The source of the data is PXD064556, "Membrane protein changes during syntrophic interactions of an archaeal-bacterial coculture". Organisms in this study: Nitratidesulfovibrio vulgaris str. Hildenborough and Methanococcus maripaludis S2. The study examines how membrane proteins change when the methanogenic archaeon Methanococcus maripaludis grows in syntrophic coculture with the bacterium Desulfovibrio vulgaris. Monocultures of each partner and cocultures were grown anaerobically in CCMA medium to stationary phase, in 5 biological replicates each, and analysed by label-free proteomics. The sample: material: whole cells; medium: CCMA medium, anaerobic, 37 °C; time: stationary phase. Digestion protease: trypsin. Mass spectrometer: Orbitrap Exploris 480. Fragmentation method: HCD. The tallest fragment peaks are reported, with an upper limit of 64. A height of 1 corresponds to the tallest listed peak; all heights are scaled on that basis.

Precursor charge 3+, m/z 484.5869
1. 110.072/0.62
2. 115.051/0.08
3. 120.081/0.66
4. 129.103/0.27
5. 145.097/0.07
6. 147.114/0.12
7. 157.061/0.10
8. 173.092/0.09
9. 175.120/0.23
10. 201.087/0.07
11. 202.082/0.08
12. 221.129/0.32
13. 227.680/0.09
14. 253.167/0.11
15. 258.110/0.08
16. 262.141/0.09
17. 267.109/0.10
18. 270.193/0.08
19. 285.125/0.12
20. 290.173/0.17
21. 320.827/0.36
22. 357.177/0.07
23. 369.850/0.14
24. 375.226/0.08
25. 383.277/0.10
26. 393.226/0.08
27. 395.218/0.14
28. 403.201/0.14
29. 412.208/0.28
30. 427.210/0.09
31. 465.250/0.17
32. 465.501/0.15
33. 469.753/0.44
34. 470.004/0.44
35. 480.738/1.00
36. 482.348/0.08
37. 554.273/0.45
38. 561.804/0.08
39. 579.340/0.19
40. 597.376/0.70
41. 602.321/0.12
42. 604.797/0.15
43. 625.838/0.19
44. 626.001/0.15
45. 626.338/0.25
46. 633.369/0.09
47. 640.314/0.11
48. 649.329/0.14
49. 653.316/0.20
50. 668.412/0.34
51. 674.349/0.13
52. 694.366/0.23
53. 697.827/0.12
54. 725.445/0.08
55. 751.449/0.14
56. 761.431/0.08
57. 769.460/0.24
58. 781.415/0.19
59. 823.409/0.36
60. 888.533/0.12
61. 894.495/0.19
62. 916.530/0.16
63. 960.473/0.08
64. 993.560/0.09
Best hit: SNGAEVIKYDIDK 90%
Molecular formula: C63H102N16O23; Backbone bonds with an ion: 9 of 12; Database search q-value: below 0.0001; Source protein: Iron-sulfur flavoprotein-related (MMP0500, Q6LZX3); Protein's organism: Methanococcus maripaludis; Measured neutral mass: 1450.739 Da; Residues the ladder does not order: S1-N2, G3-A4, Y9-D10
Annotated peaks:
147.114 → y1
262.141 → y2
375.226 → y3
653.316 → y5
781.415 → y6
894.495 → y7
993.560 → y8
561.804 → y9²⁺
625.838 → y11²⁺
202.082 → b2
129.103 → y1-H2O
674.349 → y12-NH3²⁺
626.338 → y11²⁺+i